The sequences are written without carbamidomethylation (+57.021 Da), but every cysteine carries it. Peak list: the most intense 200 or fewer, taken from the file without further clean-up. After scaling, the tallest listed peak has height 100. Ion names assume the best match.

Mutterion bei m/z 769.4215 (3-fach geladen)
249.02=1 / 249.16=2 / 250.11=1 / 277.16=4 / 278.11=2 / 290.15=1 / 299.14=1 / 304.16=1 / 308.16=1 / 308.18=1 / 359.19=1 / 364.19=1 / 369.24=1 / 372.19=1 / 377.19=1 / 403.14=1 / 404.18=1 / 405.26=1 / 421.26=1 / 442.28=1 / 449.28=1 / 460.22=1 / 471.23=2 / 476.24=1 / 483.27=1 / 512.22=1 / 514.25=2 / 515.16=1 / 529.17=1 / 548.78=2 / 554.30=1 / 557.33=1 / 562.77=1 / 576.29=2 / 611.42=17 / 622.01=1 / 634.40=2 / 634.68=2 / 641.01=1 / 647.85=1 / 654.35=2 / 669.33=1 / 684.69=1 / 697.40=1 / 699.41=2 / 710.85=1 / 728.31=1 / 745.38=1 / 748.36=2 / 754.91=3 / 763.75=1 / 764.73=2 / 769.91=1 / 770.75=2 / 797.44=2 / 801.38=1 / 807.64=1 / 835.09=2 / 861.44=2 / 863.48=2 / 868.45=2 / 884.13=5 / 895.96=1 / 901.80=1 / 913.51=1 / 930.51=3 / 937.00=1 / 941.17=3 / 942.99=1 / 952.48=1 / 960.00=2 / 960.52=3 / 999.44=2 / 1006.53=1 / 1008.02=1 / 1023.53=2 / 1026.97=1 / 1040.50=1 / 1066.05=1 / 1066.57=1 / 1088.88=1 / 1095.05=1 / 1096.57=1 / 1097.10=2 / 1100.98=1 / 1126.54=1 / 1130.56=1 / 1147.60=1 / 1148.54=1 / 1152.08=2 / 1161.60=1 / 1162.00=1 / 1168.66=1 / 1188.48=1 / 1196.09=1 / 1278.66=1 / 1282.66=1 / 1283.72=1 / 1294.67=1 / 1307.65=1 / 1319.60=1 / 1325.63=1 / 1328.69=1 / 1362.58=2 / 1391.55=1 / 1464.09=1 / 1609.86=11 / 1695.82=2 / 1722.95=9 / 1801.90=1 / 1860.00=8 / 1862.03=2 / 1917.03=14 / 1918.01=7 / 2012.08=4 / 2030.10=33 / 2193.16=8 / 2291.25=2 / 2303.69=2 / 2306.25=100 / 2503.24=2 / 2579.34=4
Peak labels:
611.42 → y5
1294.67 → y10
647.85 → y10 2+
754.91 → y12 2+ +TL
1609.86 → y13 +T
1722.95 → y14 +L
1860.00 → y15 +H
930.51 → y15 2+
1917.03 → y16 +G
2030.10 → y17 +I
2193.16 → y18 +Y
1097.10 → y18 2+
277.16 → b2 +LY
697.40 → b6
1695.82 → b14
1066.57 → b18 2+
2012.08 → y17-H2O
249.16 → a2
763.75 → parent-NH3 3+
2306.25 → parent
421.26 → internal IGHL
471.23 → internal YIGH
Proposed sequence: LYIGHLTTLCHDRDPLILR [high]
Elemental formula: C103H168N30O28S | Calculated mass: 2305.2365 Da | Matched intensity: 63% | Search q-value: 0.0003 | Protein match: ELKS/Rab6-interacting/CAST family member 1 (ERC1, Q8IUD2) | Organism: Homo sapiens | Measured neutral mass: 2305.243 Da | Residues the ladder does not order: T8-L9, C10-D14, P15-L18

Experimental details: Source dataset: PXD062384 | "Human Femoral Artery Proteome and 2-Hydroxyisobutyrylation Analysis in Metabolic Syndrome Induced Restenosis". Biological source: Homo sapiens. The protein sample was treated with trypsin for digestion. Data acquired on timsTOF Pro. Fragment peaks have been charge-reduced to 1+ wherever their charge could be determined.